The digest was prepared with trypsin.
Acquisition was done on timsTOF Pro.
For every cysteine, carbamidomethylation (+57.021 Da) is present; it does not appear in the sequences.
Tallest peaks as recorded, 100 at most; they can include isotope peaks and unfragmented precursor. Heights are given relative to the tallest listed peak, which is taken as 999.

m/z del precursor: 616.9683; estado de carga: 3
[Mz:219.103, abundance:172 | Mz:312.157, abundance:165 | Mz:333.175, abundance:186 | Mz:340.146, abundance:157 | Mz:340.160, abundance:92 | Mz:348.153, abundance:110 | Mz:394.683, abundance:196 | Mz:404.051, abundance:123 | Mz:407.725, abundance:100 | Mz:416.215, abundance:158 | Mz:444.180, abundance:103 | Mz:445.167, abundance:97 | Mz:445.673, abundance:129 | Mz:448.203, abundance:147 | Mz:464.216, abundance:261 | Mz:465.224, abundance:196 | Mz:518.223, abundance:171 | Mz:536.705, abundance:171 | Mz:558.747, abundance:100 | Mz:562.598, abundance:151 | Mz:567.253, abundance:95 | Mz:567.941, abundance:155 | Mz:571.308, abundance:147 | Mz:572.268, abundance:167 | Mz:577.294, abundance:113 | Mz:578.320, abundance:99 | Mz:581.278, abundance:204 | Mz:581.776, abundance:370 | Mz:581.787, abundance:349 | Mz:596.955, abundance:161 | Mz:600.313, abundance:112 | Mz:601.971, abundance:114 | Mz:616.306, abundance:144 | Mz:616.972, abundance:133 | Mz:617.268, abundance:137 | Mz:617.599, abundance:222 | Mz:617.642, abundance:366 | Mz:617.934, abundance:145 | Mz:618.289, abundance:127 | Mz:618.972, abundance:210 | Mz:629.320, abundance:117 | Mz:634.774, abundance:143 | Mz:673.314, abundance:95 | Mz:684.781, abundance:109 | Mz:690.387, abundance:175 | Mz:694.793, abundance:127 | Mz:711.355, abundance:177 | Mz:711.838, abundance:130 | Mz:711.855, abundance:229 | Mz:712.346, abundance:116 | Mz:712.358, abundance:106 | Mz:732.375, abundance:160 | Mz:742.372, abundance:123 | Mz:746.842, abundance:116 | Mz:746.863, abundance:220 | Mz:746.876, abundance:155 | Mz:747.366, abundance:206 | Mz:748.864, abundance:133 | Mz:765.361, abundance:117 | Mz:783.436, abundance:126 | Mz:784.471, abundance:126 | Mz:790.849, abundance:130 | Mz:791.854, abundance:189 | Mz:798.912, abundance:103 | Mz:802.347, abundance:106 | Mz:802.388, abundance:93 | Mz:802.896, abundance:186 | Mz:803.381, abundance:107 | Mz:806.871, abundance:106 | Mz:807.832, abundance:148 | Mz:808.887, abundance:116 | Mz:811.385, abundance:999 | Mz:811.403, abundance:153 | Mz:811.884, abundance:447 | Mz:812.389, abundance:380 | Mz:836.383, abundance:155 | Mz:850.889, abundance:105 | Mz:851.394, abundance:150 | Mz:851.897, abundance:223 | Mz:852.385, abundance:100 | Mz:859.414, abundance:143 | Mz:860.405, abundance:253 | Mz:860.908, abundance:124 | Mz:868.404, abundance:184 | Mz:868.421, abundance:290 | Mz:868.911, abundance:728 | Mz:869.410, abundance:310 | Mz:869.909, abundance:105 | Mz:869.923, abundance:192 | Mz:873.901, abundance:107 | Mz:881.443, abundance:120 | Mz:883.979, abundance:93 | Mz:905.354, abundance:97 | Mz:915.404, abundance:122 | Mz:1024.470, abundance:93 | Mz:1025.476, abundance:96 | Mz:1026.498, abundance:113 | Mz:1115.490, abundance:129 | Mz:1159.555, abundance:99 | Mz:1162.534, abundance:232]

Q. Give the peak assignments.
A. y3 (333.175), b3-NH3 (340.146), internal EAF (348.153), y4 (464.216), y10-H2O++ (572.268), y5 (577.294), y10++ (581.278), precursor+++ (616.972), y6 (690.387), y12++ (711.355), y12++ iso1 (711.855), y12++ iso2 (712.358), y13++ (746.863), y13++ iso1 (747.366), y14-H2O++ (802.388), y14++ (811.385), y14++ iso1 (811.884), y14++ iso2 (812.389), b15++ (851.897), y15-H2O++ (859.414), y15++ (868.404), y9 (1024.470), y9 iso1 (1025.476)

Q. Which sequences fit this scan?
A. LNEAFIHSCSILMGEK
ID confidence: confident, 99%

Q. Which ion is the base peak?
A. Ion: y14++. m/z: 811.385. Corresponds to the last 14 residues (EAFIHSCSILMGEK), charge 2+.